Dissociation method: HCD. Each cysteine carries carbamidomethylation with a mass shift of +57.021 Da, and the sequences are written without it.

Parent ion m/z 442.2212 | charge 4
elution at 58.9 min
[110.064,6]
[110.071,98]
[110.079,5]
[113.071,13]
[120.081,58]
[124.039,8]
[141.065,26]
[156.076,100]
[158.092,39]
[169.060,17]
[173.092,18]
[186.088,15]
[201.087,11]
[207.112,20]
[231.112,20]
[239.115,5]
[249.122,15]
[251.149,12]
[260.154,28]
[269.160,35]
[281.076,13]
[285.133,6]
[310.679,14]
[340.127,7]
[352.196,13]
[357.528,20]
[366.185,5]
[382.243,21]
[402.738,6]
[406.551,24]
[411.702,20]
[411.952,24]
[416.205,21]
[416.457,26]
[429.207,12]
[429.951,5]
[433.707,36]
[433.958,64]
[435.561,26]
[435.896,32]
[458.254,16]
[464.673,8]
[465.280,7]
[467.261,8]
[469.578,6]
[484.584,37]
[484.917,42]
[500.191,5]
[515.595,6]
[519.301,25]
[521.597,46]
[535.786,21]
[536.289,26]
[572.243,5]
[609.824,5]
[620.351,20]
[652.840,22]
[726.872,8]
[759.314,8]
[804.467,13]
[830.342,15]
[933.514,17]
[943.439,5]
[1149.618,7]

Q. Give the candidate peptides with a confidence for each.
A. {"NAEFSFHEALTHLLH": "99%"}

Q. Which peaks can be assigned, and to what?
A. 156.076 [y1+], 110.071 [imm(H)], 120.081 [imm(F)], 484.917 [y12+++ isotope], 158.092 [a2+], 484.584 [y12+++], 269.160 [y2+], 435.896 [y11+++ isotope], 260.154 [y4++], 536.289 [y9++ isotope], 435.561 [y11+++], 519.301 [y4+], 406.551 [y10+++], 652.840 [y11++], 382.243 [y3+], 535.786 [y9++], 357.528 [y9+++], 620.351 [y5+], 173.092 [AE-CO internal], 169.060 [b2-NH3+], 933.514 [y8+], 458.254 [y8-H2O++], 186.088 [b2+], 310.679 [y5++], 352.196 [LTH internal], 804.467 [y7+], 251.149 [y2-H2O+], 201.087 [AE internal], 467.261 [y8++], 465.280 [LTHL internal], 285.133 [FH internal], 402.738 [y7++], 239.115 [TH internal]

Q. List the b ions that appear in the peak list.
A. b2.

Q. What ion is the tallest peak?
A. The peak at m/z 156.076 comes from y1+, that is, the last residue (H), charge 1+.

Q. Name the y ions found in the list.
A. y1, y2, y3, y4, y5, y7, y8, y9, y10, y11 and y12.